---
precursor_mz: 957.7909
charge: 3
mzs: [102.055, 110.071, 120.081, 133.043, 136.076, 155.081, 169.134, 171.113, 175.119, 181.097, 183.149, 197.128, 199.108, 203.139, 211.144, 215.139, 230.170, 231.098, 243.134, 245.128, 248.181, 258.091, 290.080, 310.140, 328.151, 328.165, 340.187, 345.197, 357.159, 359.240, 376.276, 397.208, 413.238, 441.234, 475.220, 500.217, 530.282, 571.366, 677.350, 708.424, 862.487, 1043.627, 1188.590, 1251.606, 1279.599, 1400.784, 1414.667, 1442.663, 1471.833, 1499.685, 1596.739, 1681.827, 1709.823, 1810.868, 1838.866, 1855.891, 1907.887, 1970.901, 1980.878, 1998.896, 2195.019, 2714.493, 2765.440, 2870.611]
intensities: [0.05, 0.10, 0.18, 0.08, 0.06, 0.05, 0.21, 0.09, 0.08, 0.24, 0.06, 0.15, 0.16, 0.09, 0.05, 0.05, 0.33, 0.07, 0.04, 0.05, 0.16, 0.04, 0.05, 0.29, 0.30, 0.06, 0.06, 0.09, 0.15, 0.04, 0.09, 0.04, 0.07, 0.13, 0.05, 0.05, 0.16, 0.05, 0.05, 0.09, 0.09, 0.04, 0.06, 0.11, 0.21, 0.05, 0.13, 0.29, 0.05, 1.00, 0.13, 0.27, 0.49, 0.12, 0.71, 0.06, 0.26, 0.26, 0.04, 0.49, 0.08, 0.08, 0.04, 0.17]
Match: (+229.16)-DK(+229.16)C(+57.02)PC(+57.02)C(+57.02)YGPLEC(+57.02)PVFPTELA, 0.99
Calculated monoisotopic mass: 2870.3517 Da | Explained intensity: 84% | Species: Homo sapiens | Precursor neutral mass: 2870.351 Da | Order not fixed by the main ion series: K2-C3, P4-C6, P13-V14, P16-E18, L19-A20
Peak identities:
1499.685 b8
1838.866 b11
1709.823 b10
1998.896 b12
230.170 cleaved tag
328.151 internal-PTE
310.140 internal-PTE-H2O
1442.663 b7
1681.827 a10
1970.901 a12
181.097 internal-PT-H2O
169.134 internal-PV-CO
1279.599 b6
120.081 F immonium
530.282 y5
199.108 internal-PT
197.128 internal-PV
357.159 internal-C(+57.02)PV
1414.667 a7
441.234 internal-PTEL
1596.739 b9
1810.868 a11
1251.606 a6
345.197 b1
171.113 internal-PT-CO
862.487 b3
203.139 y2
133.043 C(cam) immonium
2195.019 b14
231.098 internal-TE
340.187 internal-PLE
136.076 Y immonium
183.149 internal-PL-CO
211.144 internal-PL
475.220 internal-FPTE
102.055 E immonium
500.217 internal-PLEC(+57.02)
290.080 internal-EC(+57.02)
155.081 internal-GP
245.128 internal-FP
677.350 y6
215.139 internal-LE-CO
1980.878 b12-H2O
243.134 internal-LE
258.091 internal-C(+57.02)P
397.208 internal-GPLE

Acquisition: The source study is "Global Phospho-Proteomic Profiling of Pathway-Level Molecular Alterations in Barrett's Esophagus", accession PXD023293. Sample origin: Homo sapiens. Recorded for this sample: material: esophageal biopsy; multiplexed: Barrett's esophagus, paired adjacent normal and non-Barrett's control biopsies. Enzyme: trypsin. MS/MS acquired on Q Exactive HF-X. Where isotope peaks gave a fragment's charge, it was converted to its singly charged m/z.